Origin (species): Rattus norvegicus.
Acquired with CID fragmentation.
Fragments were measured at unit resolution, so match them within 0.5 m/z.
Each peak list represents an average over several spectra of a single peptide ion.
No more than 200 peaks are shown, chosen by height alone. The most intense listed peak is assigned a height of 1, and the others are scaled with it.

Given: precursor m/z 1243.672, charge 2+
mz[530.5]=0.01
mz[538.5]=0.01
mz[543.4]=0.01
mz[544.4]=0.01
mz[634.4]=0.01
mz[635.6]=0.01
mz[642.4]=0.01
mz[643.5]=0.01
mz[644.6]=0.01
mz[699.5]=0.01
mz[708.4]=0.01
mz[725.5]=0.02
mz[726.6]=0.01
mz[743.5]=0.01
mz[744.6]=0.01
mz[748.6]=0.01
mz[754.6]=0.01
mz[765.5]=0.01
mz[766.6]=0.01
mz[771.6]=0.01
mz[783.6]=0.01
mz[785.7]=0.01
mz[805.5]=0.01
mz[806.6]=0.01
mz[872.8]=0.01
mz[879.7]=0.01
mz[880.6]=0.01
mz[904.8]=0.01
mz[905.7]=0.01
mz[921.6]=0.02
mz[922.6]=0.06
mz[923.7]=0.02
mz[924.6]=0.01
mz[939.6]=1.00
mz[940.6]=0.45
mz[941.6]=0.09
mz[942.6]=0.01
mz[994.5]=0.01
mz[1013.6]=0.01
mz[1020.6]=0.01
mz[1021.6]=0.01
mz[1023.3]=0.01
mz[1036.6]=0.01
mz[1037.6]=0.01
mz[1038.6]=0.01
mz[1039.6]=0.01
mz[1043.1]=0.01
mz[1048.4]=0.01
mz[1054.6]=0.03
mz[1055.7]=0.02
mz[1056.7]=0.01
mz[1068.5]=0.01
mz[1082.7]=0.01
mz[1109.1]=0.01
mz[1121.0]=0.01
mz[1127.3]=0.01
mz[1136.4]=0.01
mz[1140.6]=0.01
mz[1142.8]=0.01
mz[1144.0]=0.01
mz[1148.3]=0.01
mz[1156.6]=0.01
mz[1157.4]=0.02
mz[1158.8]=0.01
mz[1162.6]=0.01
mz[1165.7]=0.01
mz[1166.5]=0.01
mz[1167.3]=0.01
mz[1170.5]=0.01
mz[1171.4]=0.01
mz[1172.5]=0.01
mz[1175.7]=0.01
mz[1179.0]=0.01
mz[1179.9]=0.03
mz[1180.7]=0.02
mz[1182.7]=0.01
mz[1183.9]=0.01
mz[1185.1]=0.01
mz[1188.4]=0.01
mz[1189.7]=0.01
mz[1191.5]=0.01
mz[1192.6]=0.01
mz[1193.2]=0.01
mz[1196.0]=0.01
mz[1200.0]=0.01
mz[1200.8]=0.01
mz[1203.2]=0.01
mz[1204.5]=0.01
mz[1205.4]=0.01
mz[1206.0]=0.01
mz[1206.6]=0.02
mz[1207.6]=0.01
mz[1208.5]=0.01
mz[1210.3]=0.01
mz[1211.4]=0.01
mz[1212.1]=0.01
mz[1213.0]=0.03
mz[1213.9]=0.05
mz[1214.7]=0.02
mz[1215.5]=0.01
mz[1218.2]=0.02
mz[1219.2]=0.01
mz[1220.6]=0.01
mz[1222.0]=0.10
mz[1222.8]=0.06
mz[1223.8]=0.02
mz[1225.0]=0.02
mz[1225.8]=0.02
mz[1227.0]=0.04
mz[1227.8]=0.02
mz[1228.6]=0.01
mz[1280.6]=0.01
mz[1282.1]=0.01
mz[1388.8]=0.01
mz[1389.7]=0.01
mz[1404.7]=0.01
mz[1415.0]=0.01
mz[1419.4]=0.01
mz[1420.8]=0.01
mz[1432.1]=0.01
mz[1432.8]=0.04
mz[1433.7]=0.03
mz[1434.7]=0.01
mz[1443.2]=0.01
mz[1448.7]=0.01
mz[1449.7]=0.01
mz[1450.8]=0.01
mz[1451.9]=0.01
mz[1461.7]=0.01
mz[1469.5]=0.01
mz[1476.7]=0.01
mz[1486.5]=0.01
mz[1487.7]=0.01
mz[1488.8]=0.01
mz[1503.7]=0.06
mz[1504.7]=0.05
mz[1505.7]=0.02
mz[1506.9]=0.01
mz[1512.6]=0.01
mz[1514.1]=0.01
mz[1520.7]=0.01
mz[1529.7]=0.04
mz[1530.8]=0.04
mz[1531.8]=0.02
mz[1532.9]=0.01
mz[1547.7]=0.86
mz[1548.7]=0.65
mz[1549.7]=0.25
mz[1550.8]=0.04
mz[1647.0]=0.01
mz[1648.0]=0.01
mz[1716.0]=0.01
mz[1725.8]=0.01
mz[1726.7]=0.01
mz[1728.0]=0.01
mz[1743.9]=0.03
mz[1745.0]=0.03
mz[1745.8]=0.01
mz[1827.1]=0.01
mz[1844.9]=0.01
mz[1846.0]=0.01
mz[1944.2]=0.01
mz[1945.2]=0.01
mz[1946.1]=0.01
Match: KREEVTPPTPAPEDPAQLKNLR (prob. 90%)
Molecular formula: C108H180N32O35 | Matched intensity: 62%
Peak identities: 921.6 [y8-H2O+], 939.6 [y8+], 940.6 [y8+ iso1], 1054.6 [y9+], 1055.7 [y9+ iso1], 1179.9 [y21++], 1432.8 [b13+], 1433.7 [b13+ iso1], 1529.7 [b14-H2O+], 1547.7 [b14+], 1548.7 [b14+ iso1], 1743.9 [y16+], 1745.0 [y16+ iso1]